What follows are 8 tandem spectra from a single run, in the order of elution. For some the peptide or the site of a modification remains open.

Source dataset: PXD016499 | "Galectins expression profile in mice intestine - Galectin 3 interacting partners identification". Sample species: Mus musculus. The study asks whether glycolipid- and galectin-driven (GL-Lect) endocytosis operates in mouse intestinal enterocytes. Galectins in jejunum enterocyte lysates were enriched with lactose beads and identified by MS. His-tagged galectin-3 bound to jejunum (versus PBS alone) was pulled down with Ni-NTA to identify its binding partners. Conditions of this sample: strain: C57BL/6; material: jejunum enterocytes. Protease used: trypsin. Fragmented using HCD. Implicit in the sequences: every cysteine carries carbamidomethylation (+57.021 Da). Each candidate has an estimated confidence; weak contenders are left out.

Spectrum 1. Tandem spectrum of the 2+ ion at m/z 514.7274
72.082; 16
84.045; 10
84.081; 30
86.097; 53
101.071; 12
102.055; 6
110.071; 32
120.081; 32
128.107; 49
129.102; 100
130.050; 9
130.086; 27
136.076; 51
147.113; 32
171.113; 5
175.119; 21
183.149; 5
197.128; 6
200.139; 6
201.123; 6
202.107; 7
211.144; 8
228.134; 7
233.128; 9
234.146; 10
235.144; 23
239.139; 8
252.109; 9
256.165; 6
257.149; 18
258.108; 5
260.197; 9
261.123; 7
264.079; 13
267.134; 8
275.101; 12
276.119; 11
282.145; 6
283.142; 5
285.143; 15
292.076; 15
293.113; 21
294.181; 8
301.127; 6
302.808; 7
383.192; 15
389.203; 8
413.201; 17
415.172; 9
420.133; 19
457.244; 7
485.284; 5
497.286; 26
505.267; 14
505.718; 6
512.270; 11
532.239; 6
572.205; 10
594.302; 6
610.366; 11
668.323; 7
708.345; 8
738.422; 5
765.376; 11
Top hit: (ac)-DYNHYFK (leaning)
Annotation:
72.082; 16 "unknown"
84.045; 10 "unknown"
84.081; 30 "imm(K-NH3)"
86.097; 53 "unknown"
101.071; 12 "unknown"
102.055; 6 "unknown"
110.071; 32 "imm(H)"
120.081; 32 "imm(F)"
128.107; 49 "unknown"
129.102; 100 "y1-H2O"
130.050; 9 "a1"
130.086; 27 "y1-NH3"
136.076; 51 "imm(Y)"
147.113; 32 "y1"
171.113; 5 "unknown"
175.119; 21 "unknown"
183.149; 5 "unknown"
197.128; 6 "unknown"
200.139; 6 "unknown"
201.123; 6 "unknown"
202.107; 7 "unknown"
211.144; 8 "unknown"
228.134; 7 "unknown"
233.128; 9 "unknown"
234.146; 10 "unknown"
235.144; 23 "unknown"
239.139; 8 "unknown"
252.109; 9 "unknown"
256.165; 6 "unknown"
257.149; 18 "unknown"
258.108; 5 "unknown"
260.197; 9 "unknown"
261.123; 7 "unknown"
264.079; 13 "unknown"
267.134; 8 "unknown"
275.101; 12 "unknown"
276.119; 11 "unknown"
282.145; 6 "unknown"
283.142; 5 "unknown"
285.143; 15 "unknown"
292.076; 15 "unknown"
293.113; 21 "a2"
294.181; 8 "y2"
301.127; 6 "unknown"
302.808; 7 "unknown"
383.192; 15 "unknown"
389.203; 8 "unknown"
413.201; 17 "unknown"
415.172; 9 "internal YNH"
420.133; 19 "unknown"
457.244; 7 "y3"
485.284; 5 "unknown"
497.286; 26 "unknown"
505.267; 14 "unknown"
505.718; 6 "prec-H2O++"
512.270; 11 "unknown"
532.239; 6 "unknown"
572.205; 10 "b4"
594.302; 6 "y4"
610.366; 11 "unknown"
668.323; 7 "unknown"
708.345; 8 "y5"
738.422; 5 "unknown"
765.376; 11 "unknown"

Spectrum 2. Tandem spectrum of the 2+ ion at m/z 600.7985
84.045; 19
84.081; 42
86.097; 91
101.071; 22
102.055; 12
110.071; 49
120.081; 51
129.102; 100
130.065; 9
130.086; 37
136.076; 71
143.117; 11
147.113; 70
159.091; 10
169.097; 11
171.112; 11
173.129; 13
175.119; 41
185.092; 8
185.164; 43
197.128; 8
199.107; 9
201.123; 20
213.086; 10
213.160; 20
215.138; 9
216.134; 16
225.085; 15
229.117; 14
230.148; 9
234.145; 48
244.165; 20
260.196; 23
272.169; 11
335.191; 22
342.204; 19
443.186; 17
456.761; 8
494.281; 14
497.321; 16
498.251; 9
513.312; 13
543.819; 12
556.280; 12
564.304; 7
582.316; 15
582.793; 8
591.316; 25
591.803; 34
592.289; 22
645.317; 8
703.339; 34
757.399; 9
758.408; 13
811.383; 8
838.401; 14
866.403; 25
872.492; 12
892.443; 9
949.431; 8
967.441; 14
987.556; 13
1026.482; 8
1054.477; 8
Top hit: (ac)-REDIFYTSK (leaning)
Annotation:
84.045; 19 "imm(E-H2O)"
84.081; 42 "imm(K-NH3)"
86.097; 91 "imm(L/I)"
101.071; 22 "unknown"
102.055; 12 "imm(E)"
110.071; 49 "unknown"
120.081; 51 "imm(F)"
129.102; 100 "y1-H2O"
130.065; 9 "unknown"
130.086; 37 "y1-NH3"
136.076; 71 "imm(Y)"
143.117; 11 "unknown"
147.113; 70 "y1"
159.091; 10 "unknown"
169.097; 11 "unknown"
171.112; 11 "unknown"
173.129; 13 "unknown"
175.119; 41 "unknown"
185.092; 8 "unknown"
185.164; 43 "unknown"
197.128; 8 "unknown"
199.107; 9 "unknown"
201.123; 20 "internal DI-CO"
213.086; 10 "unknown"
213.160; 20 "unknown"
215.138; 9 "unknown"
216.134; 16 "y2-H2O"
225.085; 15 "unknown"
229.117; 14 "internal DI"
230.148; 9 "unknown"
234.145; 48 "y2"
244.165; 20 "unknown"
260.196; 23 "unknown"
272.169; 11 "unknown"
335.191; 22 "y3"
342.204; 19 "unknown"
443.186; 17 "b3"
456.761; 8 "unknown"
494.281; 14 "unknown"
497.321; 16 "unknown"
498.251; 9 "y4"
513.312; 13 "unknown"
543.819; 12 "unknown"
556.280; 12 "b4"
564.304; 7 "unknown"
582.316; 15 "unknown"
582.793; 8 "unknown"
591.316; 25 "unknown"
591.803; 34 "unknown"
592.289; 22 "prec-NH3++"
645.317; 8 "y5"
703.339; 34 "b5"
757.399; 9 "unknown"
758.408; 13 "y6"
811.383; 8 "unknown"
838.401; 14 "a6"
866.403; 25 "b6"
872.492; 12 "unknown"
892.443; 9 "unknown"
949.431; 8 "b7-H2O"
967.441; 14 "b7"
987.556; 13 "unknown"
1026.482; 8 "a8"
1054.477; 8 "b8"

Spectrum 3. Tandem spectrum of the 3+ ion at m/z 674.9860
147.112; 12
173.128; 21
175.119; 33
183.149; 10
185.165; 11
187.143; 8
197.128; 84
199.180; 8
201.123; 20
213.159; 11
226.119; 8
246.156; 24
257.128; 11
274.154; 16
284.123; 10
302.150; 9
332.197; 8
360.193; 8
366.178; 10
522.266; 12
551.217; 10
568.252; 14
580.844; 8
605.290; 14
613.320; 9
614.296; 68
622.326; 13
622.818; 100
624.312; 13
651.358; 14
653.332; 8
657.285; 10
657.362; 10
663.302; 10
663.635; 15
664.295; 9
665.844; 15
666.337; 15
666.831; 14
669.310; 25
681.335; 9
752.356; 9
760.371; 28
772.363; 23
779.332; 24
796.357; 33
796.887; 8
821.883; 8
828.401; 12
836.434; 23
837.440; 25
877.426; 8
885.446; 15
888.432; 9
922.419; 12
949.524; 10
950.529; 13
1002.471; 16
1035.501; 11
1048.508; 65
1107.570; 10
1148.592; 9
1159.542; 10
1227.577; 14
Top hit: (+26)-QFEHLDPQNQHTFEAR (leaning)
Annotation:
147.112; 12 "unknown"
173.128; 21 "unknown"
175.119; 33 "y1"
183.149; 10 "unknown"
185.165; 11 "unknown"
187.143; 8 "unknown"
197.128; 84 "unknown"
199.180; 8 "unknown"
201.123; 20 "unknown"
213.159; 11 "unknown"
226.119; 8 "unknown"
246.156; 24 "y2"
257.128; 11 "unknown"
274.154; 16 "a2"
284.123; 10 "unknown"
302.150; 9 "b2"
332.197; 8 "unknown"
360.193; 8 "unknown"
366.178; 10 "internal HLD"
522.266; 12 "y4"
551.217; 10 "unknown"
568.252; 14 "b4"
580.844; 8 "unknown"
605.290; 14 "y10-H2O++"
613.320; 9 "unknown"
614.296; 68 "y10++"
622.326; 13 "unknown"
622.818; 100 "unknown"
624.312; 13 "unknown"
651.358; 14 "unknown"
653.332; 8 "unknown"
657.285; 10 "unknown"
657.362; 10 "unknown"
663.302; 10 "y11-NH3++"
663.635; 15 "unknown"
664.295; 9 "unknown"
665.844; 15 "unknown"
666.337; 15 "unknown"
666.831; 14 "unknown"
669.310; 25 "prec-NH3+++"
681.335; 9 "b5"
752.356; 9 "unknown"
760.371; 28 "y6"
772.363; 23 "unknown"
779.332; 24 "b6-NH3"
796.357; 33 "b6"
796.887; 8 "y13++"
821.883; 8 "unknown"
828.401; 12 "unknown"
836.434; 23 "unknown"
837.440; 25 "unknown"
877.426; 8 "unknown"
885.446; 15 "unknown"
888.432; 9 "y7"
922.419; 12 "unknown"
949.524; 10 "unknown"
950.529; 13 "unknown"
1002.471; 16 "y8"
1035.501; 11 "unknown"
1048.508; 65 "unknown"
1107.570; 10 "unknown"
1148.592; 9 "unknown"
1159.542; 10 "unknown"
1227.577; 14 "y10"

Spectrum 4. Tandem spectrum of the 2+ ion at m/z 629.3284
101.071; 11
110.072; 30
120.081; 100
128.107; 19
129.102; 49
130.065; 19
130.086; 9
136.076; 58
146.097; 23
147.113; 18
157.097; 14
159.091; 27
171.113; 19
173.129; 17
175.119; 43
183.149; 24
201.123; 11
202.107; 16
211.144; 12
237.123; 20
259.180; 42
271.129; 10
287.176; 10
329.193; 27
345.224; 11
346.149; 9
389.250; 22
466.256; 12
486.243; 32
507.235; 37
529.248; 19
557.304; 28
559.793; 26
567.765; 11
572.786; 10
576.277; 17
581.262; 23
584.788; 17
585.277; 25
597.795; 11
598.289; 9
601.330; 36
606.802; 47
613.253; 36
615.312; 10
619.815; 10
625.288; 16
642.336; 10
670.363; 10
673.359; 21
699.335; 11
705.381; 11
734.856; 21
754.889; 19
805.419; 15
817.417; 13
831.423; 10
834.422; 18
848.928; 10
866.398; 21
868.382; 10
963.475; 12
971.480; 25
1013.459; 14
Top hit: unknown

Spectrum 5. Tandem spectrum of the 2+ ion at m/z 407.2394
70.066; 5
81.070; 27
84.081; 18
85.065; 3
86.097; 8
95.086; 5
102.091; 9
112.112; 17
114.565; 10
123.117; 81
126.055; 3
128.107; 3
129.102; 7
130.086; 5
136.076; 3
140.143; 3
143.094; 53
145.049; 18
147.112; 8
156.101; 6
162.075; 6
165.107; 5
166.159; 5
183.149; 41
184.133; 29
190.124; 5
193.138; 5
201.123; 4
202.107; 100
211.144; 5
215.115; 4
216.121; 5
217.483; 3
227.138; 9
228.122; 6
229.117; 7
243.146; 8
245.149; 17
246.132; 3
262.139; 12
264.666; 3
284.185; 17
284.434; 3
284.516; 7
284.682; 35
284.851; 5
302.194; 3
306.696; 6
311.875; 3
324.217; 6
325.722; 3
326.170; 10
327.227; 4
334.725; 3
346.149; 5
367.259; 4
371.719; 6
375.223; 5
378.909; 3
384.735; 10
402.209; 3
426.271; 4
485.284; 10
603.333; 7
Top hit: (+26)-ALDLLDK (doubtful)
Annotation:
70.066; 5 "a1"
81.070; 27 "unknown"
84.081; 18 "imm(K-NH3)"
85.065; 3 "unknown"
86.097; 8 "imm(L/I)"
95.086; 5 "unknown"
102.091; 9 "unknown"
112.112; 17 "unknown"
114.565; 10 "unknown"
123.117; 81 "unknown"
126.055; 3 "unknown"
128.107; 3 "unknown"
129.102; 7 "y1-H2O"
130.086; 5 "y1-NH3"
136.076; 3 "unknown"
140.143; 3 "unknown"
143.094; 53 "unknown"
145.049; 18 "unknown"
147.112; 8 "y1"
156.101; 6 "unknown"
162.075; 6 "unknown"
165.107; 5 "unknown"
166.159; 5 "unknown"
183.149; 41 "a2"
184.133; 29 "unknown"
190.124; 5 "unknown"
193.138; 5 "unknown"
201.123; 4 "unknown"
202.107; 100 "unknown"
211.144; 5 "b2"
215.115; 4 "unknown"
216.121; 5 "unknown"
217.483; 3 "unknown"
227.138; 9 "unknown"
228.122; 6 "unknown"
229.117; 7 "unknown"
243.146; 8 "unknown"
245.149; 17 "unknown"
246.132; 3 "unknown"
262.139; 12 "y2"
264.666; 3 "unknown"
284.185; 17 "unknown"
284.434; 3 "unknown"
284.516; 7 "unknown"
284.682; 35 "unknown"
284.851; 5 "unknown"
302.194; 3 "unknown"
306.696; 6 "unknown"
311.875; 3 "unknown"
324.217; 6 "unknown"
325.722; 3 "unknown"
326.170; 10 "b3"
327.227; 4 "unknown"
334.725; 3 "unknown"
346.149; 5 "unknown"
367.259; 4 "unknown"
371.719; 6 "unknown"
375.223; 5 "y3"
378.909; 3 "unknown"
384.735; 10 "unknown"
402.209; 3 "unknown"
426.271; 4 "unknown"
485.284; 10 "unknown"
603.333; 7 "y5"

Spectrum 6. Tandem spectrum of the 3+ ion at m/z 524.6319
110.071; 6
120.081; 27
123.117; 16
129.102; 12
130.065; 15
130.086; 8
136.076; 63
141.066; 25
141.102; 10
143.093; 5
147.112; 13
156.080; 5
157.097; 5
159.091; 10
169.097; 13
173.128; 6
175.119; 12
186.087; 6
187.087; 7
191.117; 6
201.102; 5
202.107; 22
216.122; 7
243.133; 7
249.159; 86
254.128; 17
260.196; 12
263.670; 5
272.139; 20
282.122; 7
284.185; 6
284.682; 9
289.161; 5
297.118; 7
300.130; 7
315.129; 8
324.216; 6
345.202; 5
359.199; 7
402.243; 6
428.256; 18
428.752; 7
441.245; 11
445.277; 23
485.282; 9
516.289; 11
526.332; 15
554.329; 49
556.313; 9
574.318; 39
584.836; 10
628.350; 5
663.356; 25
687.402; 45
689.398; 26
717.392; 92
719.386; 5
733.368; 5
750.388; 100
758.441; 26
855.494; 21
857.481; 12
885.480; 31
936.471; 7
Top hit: (ac)-LRELYPALEGQLK (leaning)
Annotation:
110.071; 6 "unknown"
120.081; 27 "unknown"
123.117; 16 "unknown"
129.102; 12 "y1-H2O"
130.065; 15 "unknown"
130.086; 8 "y1-NH3"
136.076; 63 "imm(Y)"
141.066; 25 "unknown"
141.102; 10 "internal PA-CO"
143.093; 5 "unknown"
147.112; 13 "y1"
156.080; 5 "unknown"
157.097; 5 "unknown"
159.091; 10 "unknown"
169.097; 13 "internal PA"
173.128; 6 "unknown"
175.119; 12 "unknown"
186.087; 6 "internal GQ"
187.087; 7 "unknown"
191.117; 6 "unknown"
201.102; 5 "unknown"
202.107; 22 "unknown"
216.122; 7 "unknown"
243.133; 7 "internal EL"
249.159; 86 "unknown"
254.128; 17 "unknown"
260.196; 12 "y2"
263.670; 5 "unknown"
272.139; 20 "unknown"
282.122; 7 "unknown"
284.185; 6 "unknown"
284.682; 9 "unknown"
289.161; 5 "unknown"
297.118; 7 "internal EGQ-H2O"
300.130; 7 "unknown"
315.129; 8 "internal EGQ"
324.216; 6 "unknown"
345.202; 5 "unknown"
359.199; 7 "b5++"
402.243; 6 "unknown"
428.256; 18 "unknown"
428.752; 7 "unknown"
441.245; 11 "b3"
445.277; 23 "y4"
485.282; 9 "unknown"
516.289; 11 "unknown"
526.332; 15 "a4"
554.329; 49 "b4"
556.313; 9 "y5-H2O"
574.318; 39 "y5"
584.836; 10 "unknown"
628.350; 5 "unknown"
663.356; 25 "unknown"
687.402; 45 "y6"
689.398; 26 "a5"
717.392; 92 "b5"
719.386; 5 "unknown"
733.368; 5 "unknown"
750.388; 100 "unknown"
758.441; 26 "y7"
855.494; 21 "y8"
857.481; 12 "a7"
885.480; 31 "b7"
936.471; 7 "unknown"

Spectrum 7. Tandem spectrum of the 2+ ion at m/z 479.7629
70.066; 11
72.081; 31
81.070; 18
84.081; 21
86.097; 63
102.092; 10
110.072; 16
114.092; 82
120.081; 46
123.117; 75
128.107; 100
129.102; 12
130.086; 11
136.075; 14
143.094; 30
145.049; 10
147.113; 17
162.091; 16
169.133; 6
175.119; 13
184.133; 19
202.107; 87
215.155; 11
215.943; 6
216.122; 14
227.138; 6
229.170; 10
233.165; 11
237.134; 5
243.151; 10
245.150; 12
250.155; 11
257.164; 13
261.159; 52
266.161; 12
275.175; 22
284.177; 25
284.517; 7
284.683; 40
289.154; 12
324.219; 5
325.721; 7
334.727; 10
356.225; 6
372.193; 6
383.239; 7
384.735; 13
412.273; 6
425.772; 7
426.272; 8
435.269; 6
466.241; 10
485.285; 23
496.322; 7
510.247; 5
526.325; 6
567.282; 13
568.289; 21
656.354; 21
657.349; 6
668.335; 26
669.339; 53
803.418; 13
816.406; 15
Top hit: (ac)-IFCLVHK (leaning)
Annotation:
70.066; 11 "unknown"
72.081; 31 "imm(V)"
81.070; 18 "unknown"
84.081; 21 "imm(K-NH3)"
86.097; 63 "imm(L/I)"
102.092; 10 "unknown"
110.072; 16 "imm(H)"
114.092; 82 "unknown"
120.081; 46 "imm(F)"
123.117; 75 "unknown"
128.107; 100 "a1"
129.102; 12 "y1-H2O"
130.086; 11 "y1-NH3"
136.075; 14 "unknown"
143.094; 30 "unknown"
145.049; 10 "unknown"
147.113; 17 "y1"
162.091; 16 "unknown"
169.133; 6 "unknown"
175.119; 13 "unknown"
184.133; 19 "unknown"
202.107; 87 "unknown"
215.155; 11 "unknown"
215.943; 6 "unknown"
216.122; 14 "unknown"
227.138; 6 "unknown"
229.170; 10 "unknown"
233.165; 11 "unknown"
237.134; 5 "unknown"
243.151; 10 "unknown"
245.150; 12 "unknown"
250.155; 11 "unknown"
257.164; 13 "unknown"
261.159; 52 "unknown"
266.161; 12 "y2-H2O"
275.175; 22 "a2"
284.177; 25 "unknown"
284.517; 7 "unknown"
284.683; 40 "unknown"
289.154; 12 "unknown"
324.219; 5 "unknown"
325.721; 7 "unknown"
334.727; 10 "unknown"
356.225; 6 "unknown"
372.193; 6 "unknown"
383.239; 7 "y3"
384.735; 13 "unknown"
412.273; 6 "unknown"
425.772; 7 "unknown"
426.272; 8 "unknown"
435.269; 6 "unknown"
466.241; 10 "unknown"
485.285; 23 "unknown"
496.322; 7 "y4"
510.247; 5 "internal CLVH"
526.325; 6 "unknown"
567.282; 13 "unknown"
568.289; 21 "unknown"
656.354; 21 "y5"
657.349; 6 "b5-H2O"
668.335; 26 "unknown"
669.339; 53 "unknown"
803.418; 13 "y6"
816.406; 15 "unknown"

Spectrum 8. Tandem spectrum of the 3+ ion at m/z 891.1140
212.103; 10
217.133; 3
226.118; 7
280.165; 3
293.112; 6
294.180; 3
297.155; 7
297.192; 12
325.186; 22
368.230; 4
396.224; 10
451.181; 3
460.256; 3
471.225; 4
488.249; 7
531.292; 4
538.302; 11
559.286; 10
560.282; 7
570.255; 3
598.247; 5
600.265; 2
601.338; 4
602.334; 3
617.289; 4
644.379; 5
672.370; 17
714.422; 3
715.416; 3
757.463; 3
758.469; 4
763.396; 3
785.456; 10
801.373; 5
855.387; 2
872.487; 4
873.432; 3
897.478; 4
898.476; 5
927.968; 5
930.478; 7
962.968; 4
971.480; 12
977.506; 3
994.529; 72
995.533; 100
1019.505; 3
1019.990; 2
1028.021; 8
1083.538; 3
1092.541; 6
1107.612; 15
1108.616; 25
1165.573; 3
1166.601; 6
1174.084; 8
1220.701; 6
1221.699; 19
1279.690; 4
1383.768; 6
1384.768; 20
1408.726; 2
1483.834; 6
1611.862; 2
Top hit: (+26)-QGLYELSANNFELHVSQGNHFIK (tentative)
Annotation:
212.103; 10 "b2"
217.133; 3 "unknown"
226.118; 7 "unknown"
280.165; 3 "unknown"
293.112; 6 "unknown"
294.180; 3 "unknown"
297.155; 7 "unknown"
297.192; 12 "a3"
325.186; 22 "b3"
368.230; 4 "unknown"
396.224; 10 "unknown"
451.181; 3 "unknown"
460.256; 3 "a4"
471.225; 4 "b4-NH3"
488.249; 7 "b4"
531.292; 4 "unknown"
538.302; 11 "unknown"
559.286; 10 "unknown"
560.282; 7 "unknown"
570.255; 3 "unknown"
598.247; 5 "unknown"
600.265; 2 "b5-NH3"
601.338; 4 "unknown"
602.334; 3 "unknown"
617.289; 4 "b5"
644.379; 5 "unknown"
672.370; 17 "unknown"
714.422; 3 "unknown"
715.416; 3 "unknown"
757.463; 3 "unknown"
758.469; 4 "unknown"
763.396; 3 "unknown"
785.456; 10 "unknown"
801.373; 5 "unknown"
855.387; 2 "unknown"
872.487; 4 "unknown"
873.432; 3 "unknown"
897.478; 4 "unknown"
898.476; 5 "unknown"
927.968; 5 "y16++"
930.478; 7 "y8"
962.968; 4 "y17-NH3++"
971.480; 12 "y17++"
977.506; 3 "unknown"
994.529; 72 "unknown"
995.533; 100 "unknown"
1019.505; 3 "y18-NH3++"
1019.990; 2 "unknown"
1028.021; 8 "y18++"
1083.538; 3 "y19-H2O++"
1092.541; 6 "y19++"
1107.612; 15 "unknown"
1108.616; 25 "unknown"
1165.573; 3 "y20-NH3++"
1166.601; 6 "y10"
1174.084; 8 "y20++"
1220.701; 6 "unknown"
1221.699; 19 "unknown"
1279.690; 4 "y11"
1383.768; 6 "unknown"
1384.768; 20 "unknown"
1408.726; 2 "y12"
1483.834; 6 "unknown"
1611.862; 2 "unknown"